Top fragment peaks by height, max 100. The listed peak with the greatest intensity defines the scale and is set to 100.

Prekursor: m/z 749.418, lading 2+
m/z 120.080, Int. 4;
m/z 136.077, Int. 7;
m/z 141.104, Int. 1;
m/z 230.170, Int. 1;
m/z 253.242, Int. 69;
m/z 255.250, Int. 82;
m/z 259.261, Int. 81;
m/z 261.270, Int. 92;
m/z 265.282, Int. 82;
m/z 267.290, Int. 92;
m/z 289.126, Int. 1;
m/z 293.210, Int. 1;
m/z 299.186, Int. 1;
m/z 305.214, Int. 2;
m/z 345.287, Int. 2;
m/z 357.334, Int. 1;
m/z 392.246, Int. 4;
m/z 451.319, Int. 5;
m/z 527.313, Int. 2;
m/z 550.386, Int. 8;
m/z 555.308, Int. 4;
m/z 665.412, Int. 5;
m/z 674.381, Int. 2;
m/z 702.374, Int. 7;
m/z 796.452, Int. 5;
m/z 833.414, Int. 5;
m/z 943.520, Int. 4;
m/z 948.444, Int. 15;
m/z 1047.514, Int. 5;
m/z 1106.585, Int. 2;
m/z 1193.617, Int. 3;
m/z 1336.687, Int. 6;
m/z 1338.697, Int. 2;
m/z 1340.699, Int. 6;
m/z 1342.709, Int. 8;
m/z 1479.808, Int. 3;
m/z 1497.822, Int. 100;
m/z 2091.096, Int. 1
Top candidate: [+304.2071]-SYFMDVK[+304.2071] (90%)
Modified residues: a TMTpro tag on the N-terminus and a TMTpro tag on K7
Formula: C57[13C]14H110N10[15N]4O18S
Theoretical neutral mass: 1496.8194 Da
Cleavages seen: 6 of 6
Stretches of unproven order: none
Identified fragments:
mz,ion
120.080,F immonium
136.077,Y immonium
305.214,cleaved tag
392.246,b1
451.319,y1
527.313,a2
550.386,y2
555.308,b2
665.412,y3
674.381,a3
702.374,b3
796.452,y4
833.414,b4
943.520,y5
948.444,b5
1047.514,b6
1106.585,y6
1497.822,parent

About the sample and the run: The sample comes from Cricetulus griseus. Sample conditions: run type: fraction series; strain: CHO-K1 GS; material: cells; extract: tryptic peptides, high pH reversed-phase fraction; fraction: fraction 3. The proteins underwent trypsin digestion. The measurements were made on timsTOF Pro.